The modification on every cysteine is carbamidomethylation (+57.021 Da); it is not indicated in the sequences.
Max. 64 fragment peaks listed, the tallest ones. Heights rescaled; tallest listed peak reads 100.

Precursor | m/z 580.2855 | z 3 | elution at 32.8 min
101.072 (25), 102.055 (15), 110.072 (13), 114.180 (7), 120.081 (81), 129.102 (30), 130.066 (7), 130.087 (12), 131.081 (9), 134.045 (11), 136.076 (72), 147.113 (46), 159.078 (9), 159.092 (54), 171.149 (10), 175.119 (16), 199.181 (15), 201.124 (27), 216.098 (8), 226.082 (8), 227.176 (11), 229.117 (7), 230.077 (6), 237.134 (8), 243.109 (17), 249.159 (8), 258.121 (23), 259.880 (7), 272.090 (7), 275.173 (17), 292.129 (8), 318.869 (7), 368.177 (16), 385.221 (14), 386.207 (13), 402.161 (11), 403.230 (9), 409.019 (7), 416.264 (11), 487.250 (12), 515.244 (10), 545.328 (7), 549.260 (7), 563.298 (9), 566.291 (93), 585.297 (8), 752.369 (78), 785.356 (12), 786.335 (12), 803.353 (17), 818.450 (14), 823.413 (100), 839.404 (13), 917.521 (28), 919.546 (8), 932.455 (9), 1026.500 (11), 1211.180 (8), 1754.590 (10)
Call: (ac)-ASQSVSSNLAWYQQK (near certain, 99%)
Modifications: acetylation on the N-terminus | Calculated monoisotopic mass: 1737.8322 Da | Precursor mass error: +1.4 ppm | Explained intensity: 58% | Cleavages seen: 8 of 14 | Order taken from the database: A1-V5, S6-N8
Fragment matches:
101.072 25 immonium Q
102.055 15 ?
110.072 13 ?
114.180 7 ?
120.081 81 ?
129.102 30 y1-H2O
130.066 7 ?
130.087 12 y1-NH3
131.081 9 ?
134.045 11 ?
136.076 72 immonium Y
147.113 46 y1
159.078 9 ?
159.092 54 immonium W
171.149 10 ?
175.119 16 ?
199.181 15 ?
201.124 27 ?
216.098 8 SQ internal
226.082 8 ?
227.176 11 ?
229.117 7 ?
230.077 6 ?
237.134 8 ?
243.109 17 ?
249.159 8 ?
258.121 23 ?
259.880 7 ?
272.090 7 ?
275.173 17 y2
292.129 8 YQ internal
318.869 7 ?
368.177 16 y5-NH3++
385.221 14 y3-H2O
386.207 13 y3-NH3
402.161 11 ?
403.230 9 y3
409.019 7 ?
416.264 11 ?
487.250 12 a5
515.244 10 b5
545.328 7 ?
549.260 7 y4-NH3
563.298 9 ?
566.291 93 y4
585.297 8 ?
752.369 78 y5
785.356 12 b8-H2O
786.335 12 b8-NH3
803.353 17 b8
818.450 14 ?
823.413 100 y6
839.404 13 ?
917.521 28 ?
919.546 8 ?
932.455 9 ?
1026.500 11 ?
1211.180 8 ?
1754.590 10 ?

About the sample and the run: The specimen is from Homo sapiens. Sample conditions: material: saliva; clinical group: healthy. The peptides result from digestion with trypsin. Fragmentation type: HCD.